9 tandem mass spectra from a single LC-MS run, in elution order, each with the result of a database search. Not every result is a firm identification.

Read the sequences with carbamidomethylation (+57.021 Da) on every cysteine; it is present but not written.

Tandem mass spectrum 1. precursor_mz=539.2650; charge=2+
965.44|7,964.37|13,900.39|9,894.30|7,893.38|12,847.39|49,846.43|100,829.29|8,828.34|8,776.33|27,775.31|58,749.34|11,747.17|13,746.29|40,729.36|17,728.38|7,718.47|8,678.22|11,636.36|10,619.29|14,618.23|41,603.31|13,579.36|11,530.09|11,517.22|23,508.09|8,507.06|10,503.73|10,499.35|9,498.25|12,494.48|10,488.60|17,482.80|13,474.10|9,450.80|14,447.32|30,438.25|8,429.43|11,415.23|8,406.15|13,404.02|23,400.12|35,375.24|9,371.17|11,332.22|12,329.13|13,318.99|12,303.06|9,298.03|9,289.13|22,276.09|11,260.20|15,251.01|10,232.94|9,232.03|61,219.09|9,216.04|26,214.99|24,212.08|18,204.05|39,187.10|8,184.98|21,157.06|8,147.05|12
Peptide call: ACAGN[+0.9840]TLELK
Confidence in the match: confident
Peak assignments:
965.44|7 <?>,964.37|13 <?>,900.39|9 <?>,894.30|7 <?>,893.38|12 <?>,847.39|49 <y8+ M+1>,846.43|100 <y8+>,829.29|8 <?>,828.34|8 <y8-H2O+>,776.33|27 <y7+ M+1>,775.31|58 <y7+>,749.34|11 <?>,747.17|13 <?>,746.29|40 <?>,729.36|17 <?>,728.38|7 <?>,718.47|8 <y6+>,678.22|11 <?>,636.36|10 <?>,619.29|14 <?>,618.23|41 <?>,603.31|13 <y5+>,579.36|11 <?>,530.09|11 <prec-H2O++>,517.22|23 <?>,508.09|8 <?>,507.06|10 <?>,503.73|10 <y9++>,499.35|9 <?>,498.25|12 <?>,494.48|10 <?>,488.60|17 <?>,482.80|13 <?>,474.10|9 <?>,450.80|14 <?>,447.32|30 <?>,438.25|8 <?>,429.43|11 <?>,415.23|8 <?>,406.15|13 <?>,404.02|23 <?>,400.12|35 <?>,375.24|9 <?>,371.17|11 <y3-H2O+>,332.22|12 <?>,329.13|13 <?>,318.99|12 <?>,303.06|9 <b3+>,298.03|9 <?>,289.13|22 <?>,276.09|11 <?>,260.20|15 <y2+>,251.01|10 <?>,232.94|9 <?>,232.03|61 <b2+>,219.09|9 <?>,216.04|26 <?>,214.99|24 <?>,212.08|18 <?>,204.05|39 <a2+>,187.10|8 <?>,184.98|21 <?>,157.06|8 <?>,147.05|12 <y1+>

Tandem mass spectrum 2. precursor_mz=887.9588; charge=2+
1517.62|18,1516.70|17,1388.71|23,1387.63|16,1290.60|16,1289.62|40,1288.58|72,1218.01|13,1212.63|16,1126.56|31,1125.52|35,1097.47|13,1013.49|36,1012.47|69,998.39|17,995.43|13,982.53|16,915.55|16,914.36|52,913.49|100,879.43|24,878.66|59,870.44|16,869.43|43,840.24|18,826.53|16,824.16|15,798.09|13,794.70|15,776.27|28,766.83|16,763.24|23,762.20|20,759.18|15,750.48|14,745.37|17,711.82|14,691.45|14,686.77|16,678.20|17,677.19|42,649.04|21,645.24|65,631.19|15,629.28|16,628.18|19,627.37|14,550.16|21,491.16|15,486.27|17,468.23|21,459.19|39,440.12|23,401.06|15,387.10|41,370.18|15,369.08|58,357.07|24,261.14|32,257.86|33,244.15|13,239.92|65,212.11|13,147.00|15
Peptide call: EQEVYLVHVSVTENK via the M+1 peak
Confidence in the match: confident
Peak assignments:
1517.62|18 <y13+ M+1>,1516.70|17 <y13+>,1388.71|23 <?>,1387.63|16 <y12+>,1290.60|16 <?>,1289.62|40 <y11+ M+1>,1288.58|72 <y11+>,1218.01|13 <?>,1212.63|16 <?>,1126.56|31 <y10+ M+1>,1125.52|35 <y10+>,1097.47|13 <b9+>,1013.49|36 <y9+ M+1>,1012.47|69 <y9+>,998.39|17 <b8+>,995.43|13 <y9-NH3+>,982.53|16 <?>,915.55|16 <?>,914.36|52 <y8+ M+1>,913.49|100 <y8+>,879.43|24 <?>,878.66|59 <prec-H2O++>,870.44|16 <?>,869.43|43 <?>,840.24|18 <?>,826.53|16 <?>,824.16|15 <?>,798.09|13 <?>,794.70|15 <?>,776.27|28 <y7+>,766.83|16 <?>,763.24|23 <?>,762.20|20 <b6+>,759.18|15 <y13++ or y7-NH3+>,750.48|14 <?>,745.37|17 <b6-NH3+>,711.82|14 <?>,691.45|14 <?>,686.77|16 <?>,678.20|17 <y6+ M+1>,677.19|42 <y6+>,649.04|21 <b5+>,645.24|65 <y11++>,631.19|15 <b5-H2O+>,629.28|16 <?>,628.18|19 <?>,627.37|14 <?>,550.16|21 <?>,491.16|15 <y4+>,486.27|17 <b4+>,468.23|21 <b4-H2O+>,459.19|39 <?>,440.12|23 <?>,401.06|15 <?>,387.10|41 <b3+>,370.18|15 <b3-H2O+ M+1>,369.08|58 <b3-H2O+>,357.07|24 <?>,261.14|32 <y2+>,257.86|33 <b2+>,244.15|13 <?>,239.92|65 <b2-H2O+>,212.11|13 <?>,147.00|15 <y1+>

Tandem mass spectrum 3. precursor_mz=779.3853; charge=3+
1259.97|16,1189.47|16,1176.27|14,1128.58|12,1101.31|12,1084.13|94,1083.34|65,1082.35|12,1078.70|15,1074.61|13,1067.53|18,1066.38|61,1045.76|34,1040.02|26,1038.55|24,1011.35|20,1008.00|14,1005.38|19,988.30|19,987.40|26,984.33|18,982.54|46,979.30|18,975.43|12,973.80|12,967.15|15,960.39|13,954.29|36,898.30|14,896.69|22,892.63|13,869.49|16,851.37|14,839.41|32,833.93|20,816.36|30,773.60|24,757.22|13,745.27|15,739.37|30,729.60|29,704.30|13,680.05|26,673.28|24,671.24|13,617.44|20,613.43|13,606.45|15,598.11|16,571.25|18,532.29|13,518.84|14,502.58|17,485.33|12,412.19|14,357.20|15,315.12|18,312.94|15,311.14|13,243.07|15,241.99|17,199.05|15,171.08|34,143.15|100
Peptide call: AVSDGNDVRN[+0.9840]GAISYAQDILEK
Confidence in the match: probable
Close rivals: AVSDGN[+0.9840]DVRNGAISYAQDILEK - unlikely
Too few site-determining ions to place the modification firmly.
Peak assignments for the leading candidate:
1259.97|16 <?>,1189.47|16 <?>,1176.27|14 <?>,1128.58|12 <?>,1101.31|12 <?>,1084.13|94 <?>,1083.34|65 <y20++>,1082.35|12 <?>,1078.70|15 <?>,1074.61|13 <?>,1067.53|18 <y9+ M+1>,1066.38|61 <y9+>,1045.76|34 <?>,1040.02|26 <y19++>,1038.55|24 <?>,1011.35|20 <b10-H2O+>,1008.00|14 <?>,1005.38|19 <?>,988.30|19 <?>,987.40|26 <?>,984.33|18 <?>,982.54|46 <y18++>,979.30|18 <y8+>,975.43|12 <?>,973.80|12 <?>,967.15|15 <?>,960.39|13 <?>,954.29|36 <y17++>,898.30|14 <?>,896.69|22 <?>,892.63|13 <?>,869.49|16 <?>,851.37|14 <b17-H2O++>,839.41|32 <y15++>,833.93|20 <?>,816.36|30 <y7+>,773.60|24 <prec-H2O+++>,757.22|13 <?>,745.27|15 <y6+>,739.37|30 <?>,729.60|29 <?>,704.30|13 <?>,680.05|26 <?>,673.28|24 <?>,671.24|13 <?>,617.44|20 <y5+>,613.43|13 <?>,606.45|15 <?>,598.11|16 <?>,571.25|18 <?>,532.29|13 <?>,518.84|14 <?>,502.58|17 <?>,485.33|12 <y4-NH3+>,412.19|14 <b5-H2O+>,357.20|15 <?>,315.12|18 <?>,312.94|15 <?>,311.14|13 <?>,243.07|15 <?>,241.99|17 <?>,199.05|15 <?>,171.08|34 <b2+>,143.15|100 <a2+>

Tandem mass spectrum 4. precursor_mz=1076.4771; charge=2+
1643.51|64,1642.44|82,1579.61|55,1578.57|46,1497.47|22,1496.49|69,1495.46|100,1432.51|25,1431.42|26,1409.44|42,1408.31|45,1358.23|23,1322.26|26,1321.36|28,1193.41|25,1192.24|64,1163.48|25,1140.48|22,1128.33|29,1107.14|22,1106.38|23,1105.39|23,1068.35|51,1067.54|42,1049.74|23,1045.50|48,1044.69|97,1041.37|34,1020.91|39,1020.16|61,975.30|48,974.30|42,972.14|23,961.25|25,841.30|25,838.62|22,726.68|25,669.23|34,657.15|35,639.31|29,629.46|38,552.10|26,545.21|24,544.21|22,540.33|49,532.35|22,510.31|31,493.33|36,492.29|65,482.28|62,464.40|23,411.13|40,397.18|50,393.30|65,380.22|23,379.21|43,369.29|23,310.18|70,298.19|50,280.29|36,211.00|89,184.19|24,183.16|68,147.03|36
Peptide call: LPLSVFSSESMGM[+15.9949]TEN[+0.9840]DYK
Confidence in the match: probable
Peak assignments:
1643.51|64 <y14+ M+1>,1642.44|82 <y14+>,1579.61|55 <?>,1578.57|46 <?>,1497.47|22 <?>,1496.49|69 <y13+ M+1>,1495.46|100 <y13+>,1432.51|25 <?>,1431.42|26 <?>,1409.44|42 <y12+ M+1>,1408.31|45 <y12+>,1358.23|23 <?>,1322.26|26 <y11+ M+1>,1321.36|28 <y11+>,1193.41|25 <y10+ M+1>,1192.24|64 <y10+>,1163.48|25 <?>,1140.48|22 <?>,1128.33|29 <?>,1107.14|22 <?>,1106.38|23 <?>,1105.39|23 <y9+>,1068.35|51 <?>,1067.54|42 <prec-H2O++>,1049.74|23 <?>,1045.50|48 <?>,1044.69|97 <?>,1041.37|34 <?>,1020.91|39 <?>,1020.16|61 <y18++>,975.30|48 <?>,974.30|42 <y8+>,972.14|23 <?>,961.25|25 <?>,841.30|25 <?>,838.62|22 <?>,726.68|25 <?>,669.23|34 <y5+>,657.15|35 <b6+>,639.31|29 <b6-H2O+>,629.46|38 <?>,552.10|26 <?>,545.21|24 <?>,544.21|22 <y9-H2O++>,540.33|49 <y4+>,532.35|22 <?>,510.31|31 <b5+>,493.33|36 <?>,492.29|65 <b5-H2O+>,482.28|62 <?>,464.40|23 <?>,411.13|40 <b4+>,397.18|50 <?>,393.30|65 <?>,380.22|23 <?>,379.21|43 <?>,369.29|23 <?>,310.18|70 <y2+>,298.19|50 <?>,280.29|36 <?>,211.00|89 <b2+>,184.19|24 <?>,183.16|68 <a2+>,147.03|36 <y1+>

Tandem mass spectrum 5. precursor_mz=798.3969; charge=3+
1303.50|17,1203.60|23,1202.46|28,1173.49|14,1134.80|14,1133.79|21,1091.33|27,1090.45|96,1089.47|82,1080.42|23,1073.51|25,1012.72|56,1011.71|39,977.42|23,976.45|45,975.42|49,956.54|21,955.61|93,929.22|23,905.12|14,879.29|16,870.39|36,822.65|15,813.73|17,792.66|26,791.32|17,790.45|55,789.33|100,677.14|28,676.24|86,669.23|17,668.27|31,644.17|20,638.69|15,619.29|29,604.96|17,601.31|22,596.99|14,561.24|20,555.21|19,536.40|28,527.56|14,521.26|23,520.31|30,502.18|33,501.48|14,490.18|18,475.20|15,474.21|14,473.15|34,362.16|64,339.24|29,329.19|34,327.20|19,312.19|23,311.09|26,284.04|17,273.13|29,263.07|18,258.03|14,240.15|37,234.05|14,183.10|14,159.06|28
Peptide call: VGTVYVN[+0.9840]GNNATINWLDAQGASK
Confidence in the match: possible
Close rivals: VGTVYVNGNNATIN[+0.9840]WLDAQGASK - unlikely; VGTVYVNGN[+0.9840]NATINWLDAQGASK - unlikely
Too few site-determining ions to place the modification firmly.
Peak assignments for the leading candidate:
1303.50|17 <y12+>,1203.60|23 <y11+ M+1>,1202.46|28 <y11+>,1173.49|14 <b12-H2O+>,1134.80|14 <?>,1133.79|21 <?>,1091.33|27 <b11+ M+1>,1090.45|96 <b11+>,1089.47|82 <y10+>,1080.42|23 <b21++>,1073.51|25 <?>,1012.72|56 <?>,1011.71|39 <?>,977.42|23 <?>,976.45|45 <?>,975.42|49 <y9+>,956.54|21 <?>,955.61|93 <?>,929.22|23 <?>,905.12|14 <?>,879.29|16 <?>,870.39|36 <?>,822.65|15 <?>,813.73|17 <?>,792.66|26 <prec-H2O+++>,791.32|17 <?>,790.45|55 <y8+ M+1>,789.33|100 <y8+>,677.14|28 <y7+ M+1>,676.24|86 <y7+>,669.23|17 <?>,668.27|31 <?>,644.17|20 <?>,638.69|15 <?>,619.29|29 <b6+>,604.96|17 <?>,601.31|22 <b6-H2O+>,596.99|14 <?>,561.24|20 <y6+>,555.21|19 <?>,536.40|28 <?>,527.56|14 <?>,521.26|23 <?>,520.31|30 <b5+>,502.18|33 <b5-H2O+>,501.48|14 <?>,490.18|18 <y5+>,475.20|15 <?>,474.21|14 <y5-NH3+ M+1>,473.15|34 <y5-NH3+>,362.16|64 <y4+>,339.24|29 <?>,329.19|34 <a4+>,327.20|19 <?>,312.19|23 <?>,311.09|26 <?>,284.04|17 <?>,273.13|29 <?>,263.07|18 <?>,258.03|14 <b3+>,240.15|37 <b3-H2O+>,234.05|14 <y2+>,183.10|14 <?>,159.06|28 <imm(W)>

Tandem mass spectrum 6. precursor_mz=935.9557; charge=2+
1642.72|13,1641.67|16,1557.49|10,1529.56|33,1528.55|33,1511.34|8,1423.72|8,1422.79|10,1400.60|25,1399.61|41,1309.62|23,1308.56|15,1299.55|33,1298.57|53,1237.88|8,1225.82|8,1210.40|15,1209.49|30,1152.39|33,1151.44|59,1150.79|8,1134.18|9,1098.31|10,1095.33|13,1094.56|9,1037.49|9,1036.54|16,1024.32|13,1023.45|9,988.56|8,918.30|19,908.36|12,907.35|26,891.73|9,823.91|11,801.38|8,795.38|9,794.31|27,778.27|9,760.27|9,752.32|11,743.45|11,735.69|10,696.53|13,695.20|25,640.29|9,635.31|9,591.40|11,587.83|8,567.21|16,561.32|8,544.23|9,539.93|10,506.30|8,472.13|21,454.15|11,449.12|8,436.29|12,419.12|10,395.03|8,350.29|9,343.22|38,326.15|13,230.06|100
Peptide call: TQLETFNEIVQ[+0.9840]MNRF
Confidence in the match: possible
Close rivals: TQLETFN[+0.9840]EIVQMNRF - possible
Too few site-determining ions to place the modification firmly.
Peak assignments for the leading candidate:
1642.72|13 <y13+ M+1>,1641.67|16 <y13+>,1557.49|10 <?>,1529.56|33 <y12+ M+1>,1528.55|33 <y12+>,1511.34|8 <?>,1423.72|8 <?>,1422.79|10 <?>,1400.60|25 <y11+ M+1>,1399.61|41 <y11+>,1309.62|23 <?>,1308.56|15 <?>,1299.55|33 <y10+ M+1>,1298.57|53 <y10+>,1237.88|8 <?>,1225.82|8 <?>,1210.40|15 <?>,1209.49|30 <?>,1152.39|33 <y9+ M+1>,1151.44|59 <y9+>,1150.79|8 <?>,1134.18|9 <?>,1098.31|10 <?>,1095.33|13 <?>,1094.56|9 <?>,1037.49|9 <?>,1036.54|16 <?>,1024.32|13 <?>,1023.45|9 <?>,988.56|8 <?>,918.30|19 <?>,908.36|12 <?>,907.35|26 <?>,891.73|9 <?>,823.91|11 <?>,801.38|8 <?>,795.38|9 <?>,794.31|27 <?>,778.27|9 <y6-NH3+>,760.27|9 <?>,752.32|11 <?>,743.45|11 <?>,735.69|10 <?>,696.53|13 <?>,695.20|25 <?>,640.29|9 <?>,635.31|9 <?>,591.40|11 <?>,587.83|8 <?>,567.21|16 <y4+>,561.32|8 <?>,544.23|9 <?>,539.93|10 <?>,506.30|8 <?>,472.13|21 <b4+>,454.15|11 <b4-H2O+>,449.12|8 <?>,436.29|12 <y3+>,419.12|10 <y3-NH3+>,395.03|8 <?>,350.29|9 <?>,343.22|38 <b3+>,326.15|13 <b3-NH3+>,230.06|100 <b2+>

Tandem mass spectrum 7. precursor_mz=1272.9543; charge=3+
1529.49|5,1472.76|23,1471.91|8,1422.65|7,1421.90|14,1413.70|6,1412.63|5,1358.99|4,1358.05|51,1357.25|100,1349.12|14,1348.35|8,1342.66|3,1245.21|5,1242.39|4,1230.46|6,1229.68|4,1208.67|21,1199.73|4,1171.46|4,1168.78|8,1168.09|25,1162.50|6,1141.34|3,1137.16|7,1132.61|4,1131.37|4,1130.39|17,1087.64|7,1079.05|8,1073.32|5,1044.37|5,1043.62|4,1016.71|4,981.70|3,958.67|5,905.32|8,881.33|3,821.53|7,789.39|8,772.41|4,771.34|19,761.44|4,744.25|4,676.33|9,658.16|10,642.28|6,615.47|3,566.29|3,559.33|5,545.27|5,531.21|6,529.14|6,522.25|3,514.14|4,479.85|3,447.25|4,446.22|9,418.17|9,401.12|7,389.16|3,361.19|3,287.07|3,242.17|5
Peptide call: no reliable match

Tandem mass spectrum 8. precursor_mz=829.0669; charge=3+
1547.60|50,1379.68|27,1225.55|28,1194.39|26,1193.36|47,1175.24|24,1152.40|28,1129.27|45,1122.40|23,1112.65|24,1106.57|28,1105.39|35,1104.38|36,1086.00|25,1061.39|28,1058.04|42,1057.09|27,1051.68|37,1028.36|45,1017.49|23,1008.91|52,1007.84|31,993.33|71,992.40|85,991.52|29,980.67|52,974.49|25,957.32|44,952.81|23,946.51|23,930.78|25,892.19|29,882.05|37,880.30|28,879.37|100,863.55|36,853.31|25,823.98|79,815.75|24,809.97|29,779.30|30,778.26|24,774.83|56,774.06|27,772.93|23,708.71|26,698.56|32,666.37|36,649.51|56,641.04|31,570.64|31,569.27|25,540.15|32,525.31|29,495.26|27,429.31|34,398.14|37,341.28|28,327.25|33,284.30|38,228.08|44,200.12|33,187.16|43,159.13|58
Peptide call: NILSSM[+15.9949]TEVSDWIITEEQSASK via the M+1 peak
Confidence in the match: probable
Peak assignments:
1547.60|50 <?>,1379.68|27 <b12+>,1225.55|28 <?>,1194.39|26 <b11+ M+1>,1193.36|47 <b11+>,1175.24|24 <?>,1152.40|28 <?>,1129.27|45 <y20++>,1122.40|23 <?>,1112.65|24 <?>,1106.57|28 <?>,1105.39|35 <?>,1104.38|36 <?>,1086.00|25 <?>,1061.39|28 <b10-NH3+>,1058.04|42 <?>,1057.09|27 <?>,1051.68|37 <?>,1028.36|45 <?>,1017.49|23 <?>,1008.91|52 <?>,1007.84|31 <?>,993.33|71 <?>,992.40|85 <y9+>,991.52|29 <b9+>,980.67|52 <?>,974.49|25 <?>,957.32|44 <?>,952.81|23 <?>,946.51|23 <?>,930.78|25 <?>,892.19|29 <b8+>,882.05|37 <?>,880.30|28 <y8+ M+1>,879.37|100 <y8+>,863.55|36 <?>,853.31|25 <?>,823.98|79 <?>,815.75|24 <?>,809.97|29 <?>,779.30|30 <?>,778.26|24 <y7+>,774.83|56 <?>,774.06|27 <?>,772.93|23 <?>,708.71|26 <?>,698.56|32 <?>,666.37|36 <?>,649.51|56 <y6+>,641.04|31 <?>,570.64|31 <?>,569.27|25 <?>,540.15|32 <?>,525.31|29 <?>,495.26|27 <?>,429.31|34 <?>,398.14|37 <?>,341.28|28 <b3+>,327.25|33 <?>,284.30|38 <?>,228.08|44 <b2+>,200.12|33 <a2+>,187.16|43 <?>,159.13|58 <imm(W)>

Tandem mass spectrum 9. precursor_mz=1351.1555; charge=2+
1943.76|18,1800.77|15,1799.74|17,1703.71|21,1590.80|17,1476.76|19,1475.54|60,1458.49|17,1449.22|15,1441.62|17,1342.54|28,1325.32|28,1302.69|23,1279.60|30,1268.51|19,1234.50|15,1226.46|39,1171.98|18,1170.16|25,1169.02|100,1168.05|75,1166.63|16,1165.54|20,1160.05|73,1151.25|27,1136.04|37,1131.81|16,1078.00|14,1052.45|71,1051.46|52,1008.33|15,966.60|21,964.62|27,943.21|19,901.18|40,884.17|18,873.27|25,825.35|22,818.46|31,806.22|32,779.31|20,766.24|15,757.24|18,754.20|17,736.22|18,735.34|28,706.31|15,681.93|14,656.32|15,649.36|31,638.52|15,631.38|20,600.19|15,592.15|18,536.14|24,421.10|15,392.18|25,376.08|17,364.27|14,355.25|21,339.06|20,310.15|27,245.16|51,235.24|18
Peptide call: AYMPM[+15.9949]FGSPLN[+0.9840]PVDISGTASPIQYK
Confidence in the match: possible
Close rivals: AYM[+15.9949]PMFGSPLNPVDISGTASPIQYK via the M+1 peak - unlikely; AYM[+15.9949]PMFGSPLN[+0.9840]PVDISGTASPIQYK - unlikely
Peak assignments for the leading candidate:
1943.76|18 <?>,1800.77|15 <?>,1799.74|17 <?>,1703.71|21 <y16+>,1590.80|17 <y15+>,1476.76|19 <?>,1475.54|60 <y14+>,1458.49|17 <?>,1449.22|15 <?>,1441.62|17 <?>,1342.54|28 <?>,1325.32|28 <?>,1302.69|23 <?>,1279.60|30 <y12+>,1268.51|19 <?>,1234.50|15 <y23++>,1226.46|39 <b11+>,1171.98|18 <?>,1170.16|25 <?>,1169.02|100 <y22++>,1168.05|75 <?>,1166.63|16 <?>,1165.54|20 <?>,1160.05|73 <?>,1151.25|27 <?>,1136.04|37 <?>,1131.81|16 <?>,1078.00|14 <?>,1052.45|71 <?>,1051.46|52 <y10+>,1008.33|15 <?>,966.60|21 <?>,964.62|27 <?>,943.21|19 <?>,901.18|40 <b8+ or y17++>,884.17|18 <?>,873.27|25 <a8+>,825.35|22 <?>,818.46|31 <?>,806.22|32 <y7+>,779.31|20 <?>,766.24|15 <?>,757.24|18 <b6+>,754.20|17 <?>,736.22|18 <?>,735.34|28 <y6+>,706.31|15 <?>,681.93|14 <?>,656.32|15 <?>,649.36|31 <?>,638.52|15 <?>,631.38|20 <y5-NH3+ or y12-H2O++>,600.19|15 <?>,592.15|18 <b5-H2O+>,536.14|24 <?>,421.10|15 <y3-NH3+>,392.18|25 <?>,376.08|17 <?>,364.27|14 <?>,355.25|21 <?>,339.06|20 <?>,310.15|27 <y2+>,245.16|51 <?>,235.24|18 <b2+>

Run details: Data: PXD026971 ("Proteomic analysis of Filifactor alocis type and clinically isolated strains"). Sample: Filifactor alocis. The study compares the whole proteomes of a Filifactor alocis reference strain and nine clinical oral isolates by label-free quantification, in triplicate cultures per strain. Strains carrying the RTX toxin gene ftxA are compared with strains lacking it. Sample details: material: cells; medium: fastidious anaerobe agar; time: 3 days; extract: tryptic digest (PreOmics iST). For digestion, trypsin was used. Acquisition: HCD on Orbitrap Fusion. Expect fragment mass errors of up to 0.5 m/z.